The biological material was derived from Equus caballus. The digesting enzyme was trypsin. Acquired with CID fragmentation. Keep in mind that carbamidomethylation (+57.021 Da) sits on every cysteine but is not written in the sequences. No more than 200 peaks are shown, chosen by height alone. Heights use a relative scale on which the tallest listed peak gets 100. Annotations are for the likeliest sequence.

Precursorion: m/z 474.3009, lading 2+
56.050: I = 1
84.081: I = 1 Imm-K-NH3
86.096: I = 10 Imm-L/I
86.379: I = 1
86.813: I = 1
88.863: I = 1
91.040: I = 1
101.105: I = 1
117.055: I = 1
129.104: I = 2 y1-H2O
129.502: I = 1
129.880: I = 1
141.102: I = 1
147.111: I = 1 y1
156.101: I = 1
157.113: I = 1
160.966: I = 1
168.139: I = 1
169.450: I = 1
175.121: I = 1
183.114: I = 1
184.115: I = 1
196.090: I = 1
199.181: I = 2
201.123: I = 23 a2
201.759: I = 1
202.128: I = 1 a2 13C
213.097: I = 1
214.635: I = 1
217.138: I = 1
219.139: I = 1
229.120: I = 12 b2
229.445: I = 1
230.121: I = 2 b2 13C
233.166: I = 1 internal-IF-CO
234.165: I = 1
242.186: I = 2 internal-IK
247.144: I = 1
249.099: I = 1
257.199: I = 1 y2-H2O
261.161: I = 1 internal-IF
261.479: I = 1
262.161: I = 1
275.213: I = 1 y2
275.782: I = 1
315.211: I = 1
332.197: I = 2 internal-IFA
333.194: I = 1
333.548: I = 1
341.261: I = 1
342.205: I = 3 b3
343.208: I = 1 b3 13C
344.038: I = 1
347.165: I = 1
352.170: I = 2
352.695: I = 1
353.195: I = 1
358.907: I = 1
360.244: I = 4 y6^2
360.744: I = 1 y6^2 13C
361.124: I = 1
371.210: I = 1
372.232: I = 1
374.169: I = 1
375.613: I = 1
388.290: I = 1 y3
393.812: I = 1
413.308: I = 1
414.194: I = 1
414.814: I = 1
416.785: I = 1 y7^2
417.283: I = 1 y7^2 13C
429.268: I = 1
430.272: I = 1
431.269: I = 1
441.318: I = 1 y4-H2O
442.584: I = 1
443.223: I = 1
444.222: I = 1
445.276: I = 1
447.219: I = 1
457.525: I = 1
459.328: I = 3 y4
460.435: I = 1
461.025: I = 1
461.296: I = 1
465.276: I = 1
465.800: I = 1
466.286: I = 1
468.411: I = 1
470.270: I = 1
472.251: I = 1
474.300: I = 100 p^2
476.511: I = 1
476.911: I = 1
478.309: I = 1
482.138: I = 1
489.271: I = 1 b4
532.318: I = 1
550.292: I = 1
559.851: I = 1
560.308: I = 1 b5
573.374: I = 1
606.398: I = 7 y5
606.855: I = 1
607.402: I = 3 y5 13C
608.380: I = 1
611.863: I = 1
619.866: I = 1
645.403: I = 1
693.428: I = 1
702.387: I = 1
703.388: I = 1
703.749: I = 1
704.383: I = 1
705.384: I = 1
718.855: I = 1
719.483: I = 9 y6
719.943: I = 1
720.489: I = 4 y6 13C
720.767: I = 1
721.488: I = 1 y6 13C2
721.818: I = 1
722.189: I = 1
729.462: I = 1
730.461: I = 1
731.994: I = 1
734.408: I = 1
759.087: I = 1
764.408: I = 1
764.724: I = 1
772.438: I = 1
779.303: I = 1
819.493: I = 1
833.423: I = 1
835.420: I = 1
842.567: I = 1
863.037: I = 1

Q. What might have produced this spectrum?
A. {"DIIFAIKK": "99%"}